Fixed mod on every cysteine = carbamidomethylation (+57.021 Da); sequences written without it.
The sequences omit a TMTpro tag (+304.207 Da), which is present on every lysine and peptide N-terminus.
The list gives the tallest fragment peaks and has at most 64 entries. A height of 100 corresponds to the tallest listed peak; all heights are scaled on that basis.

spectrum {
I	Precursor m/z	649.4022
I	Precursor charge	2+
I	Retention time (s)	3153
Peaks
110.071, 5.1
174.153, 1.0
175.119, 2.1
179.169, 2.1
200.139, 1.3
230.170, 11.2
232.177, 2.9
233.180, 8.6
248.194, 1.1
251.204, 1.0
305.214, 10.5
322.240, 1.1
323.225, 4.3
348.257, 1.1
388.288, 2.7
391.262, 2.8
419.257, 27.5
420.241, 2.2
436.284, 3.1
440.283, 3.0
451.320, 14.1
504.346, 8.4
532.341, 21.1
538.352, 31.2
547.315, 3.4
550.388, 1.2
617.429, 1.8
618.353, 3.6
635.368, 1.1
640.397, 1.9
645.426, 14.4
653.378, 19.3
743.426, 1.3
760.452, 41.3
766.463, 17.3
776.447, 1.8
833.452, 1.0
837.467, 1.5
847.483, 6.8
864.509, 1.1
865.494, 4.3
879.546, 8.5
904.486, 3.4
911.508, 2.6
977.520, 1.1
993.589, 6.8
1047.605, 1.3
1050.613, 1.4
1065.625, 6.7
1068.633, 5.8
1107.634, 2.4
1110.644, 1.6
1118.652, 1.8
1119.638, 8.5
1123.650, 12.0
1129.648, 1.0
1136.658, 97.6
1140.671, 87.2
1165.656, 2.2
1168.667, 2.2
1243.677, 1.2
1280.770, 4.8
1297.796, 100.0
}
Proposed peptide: GGLIDSK [98%]
Monoisotopic mass: 1296.7898 Da; Bonds covered: 5 of 6
Annotation:
* 305.214 = whole tag
* 391.262 = a2
* 419.257 = b2
* 451.320 = y1
* 504.346 = a3
* 532.341 = b3
* 538.352 = y2
* 617.429 = a4
* 635.368 = y3-H2O
* 640.397 = precursor-H2O(2+)
* 645.426 = b4
* 653.378 = y3
* 760.452 = b5
* 766.463 = y4
* 847.483 = b6
* 879.546 = y5
* 1297.796 = precursor

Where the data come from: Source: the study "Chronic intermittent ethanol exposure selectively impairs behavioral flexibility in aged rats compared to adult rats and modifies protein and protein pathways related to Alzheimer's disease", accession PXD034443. In terms of species, the sample is from Rattus norvegicus. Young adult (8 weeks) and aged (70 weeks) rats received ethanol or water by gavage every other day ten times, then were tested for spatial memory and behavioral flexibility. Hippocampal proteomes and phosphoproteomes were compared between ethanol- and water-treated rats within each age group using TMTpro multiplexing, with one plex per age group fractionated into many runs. Recorded for this sample: material: hippocampus; time: aged (70 weeks old at start); tmt mix: ethanol gavage and water gavage rats; fraction: 8. Cleaved with trypsin. Instrument of acquisition: Q Exactive HF.